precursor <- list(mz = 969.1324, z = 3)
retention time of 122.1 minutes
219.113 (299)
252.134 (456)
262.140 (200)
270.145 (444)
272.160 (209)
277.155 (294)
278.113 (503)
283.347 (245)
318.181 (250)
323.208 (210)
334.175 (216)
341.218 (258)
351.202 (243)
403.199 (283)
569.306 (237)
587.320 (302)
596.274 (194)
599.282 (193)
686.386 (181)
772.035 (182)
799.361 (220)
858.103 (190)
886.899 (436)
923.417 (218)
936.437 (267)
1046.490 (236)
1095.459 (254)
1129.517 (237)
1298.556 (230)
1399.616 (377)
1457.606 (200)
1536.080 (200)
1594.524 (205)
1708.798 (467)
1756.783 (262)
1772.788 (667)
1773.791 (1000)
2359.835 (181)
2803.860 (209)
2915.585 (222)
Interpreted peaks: 262.140 = y2 +DK | 923.417 = y8 | 1095.459 = y10 +GD | 1772.788 = y16 | 886.899 = y16(2+) | 936.437 = y17(2+) +V | 334.175 = b3 +IGY | 1457.606 = y13-H2O | 1708.798 = y16-CH4SO | 599.282 = b6-NH3 | 252.134 = int PAT-H2O | 270.145 = int PAT | 272.160 = int ATV | 318.181 = int VAF | 587.320 = int PATVAF | 1773.791 = y16 isotope
Leading candidate: IGYNPATVAFVPISGWHGDNM(+15.99)LEASDK, 50%; IGYNPATVAFVPISGWHGDNM(+15.99)LEGSEK, 10%
The evidence is split between these peptides.

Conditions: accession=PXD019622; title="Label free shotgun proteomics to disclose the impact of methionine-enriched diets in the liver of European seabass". organism=Dicentrarchus labrax. Conditions of this sample: material: liver; time: 85 days of feeding. The digesting enzyme was trypsin. Spectra from Q Exactive.